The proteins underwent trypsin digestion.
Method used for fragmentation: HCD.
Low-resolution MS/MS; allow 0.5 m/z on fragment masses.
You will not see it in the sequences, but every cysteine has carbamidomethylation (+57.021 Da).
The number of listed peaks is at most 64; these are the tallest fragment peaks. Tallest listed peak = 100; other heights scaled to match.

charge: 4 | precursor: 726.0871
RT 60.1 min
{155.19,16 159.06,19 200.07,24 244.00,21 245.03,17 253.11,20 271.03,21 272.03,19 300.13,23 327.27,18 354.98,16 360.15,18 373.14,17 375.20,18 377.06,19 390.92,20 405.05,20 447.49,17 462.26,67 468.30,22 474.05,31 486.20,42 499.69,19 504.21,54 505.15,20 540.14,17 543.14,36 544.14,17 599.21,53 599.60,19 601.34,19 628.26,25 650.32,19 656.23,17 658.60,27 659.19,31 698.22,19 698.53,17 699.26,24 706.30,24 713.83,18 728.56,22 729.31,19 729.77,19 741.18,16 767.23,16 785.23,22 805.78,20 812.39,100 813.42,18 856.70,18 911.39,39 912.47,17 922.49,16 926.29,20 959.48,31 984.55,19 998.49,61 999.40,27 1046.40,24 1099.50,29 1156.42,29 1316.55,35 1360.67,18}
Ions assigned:
mz,ion
375.20,y(3) +SLR
462.26,y(4) +S
599.21,y(5) +H
300.13,y(5) 2+
698.22,y(6) +V
812.39,y(7) +N
911.39,y(8) +V
998.49,y(9) +S
499.69,y(9) 2+
1099.50,y(10) +T
1156.42,y(11) +G
1316.55,y(12) +C
504.21,b(4)
253.11,b(4) 2+
601.34,b(5) +P
729.31,b(13) 2+
713.83,y(13)-H2O 2+
373.14,b(3)-H2O
486.20,b(4)-H2O
959.48,b(9)-H2O
1046.40,b(10)-H3PO4
505.15,b(4) M+1
813.42,y(7) M+1
912.47,y(8) M+1
999.40,y(9) M+1
Rank 1: FDKLPGFGDS[+79.9663]IEAQCGTSVNVHSSLR, probability 75%; else anything else, probability 25%
Observed mass: 2900.319 Da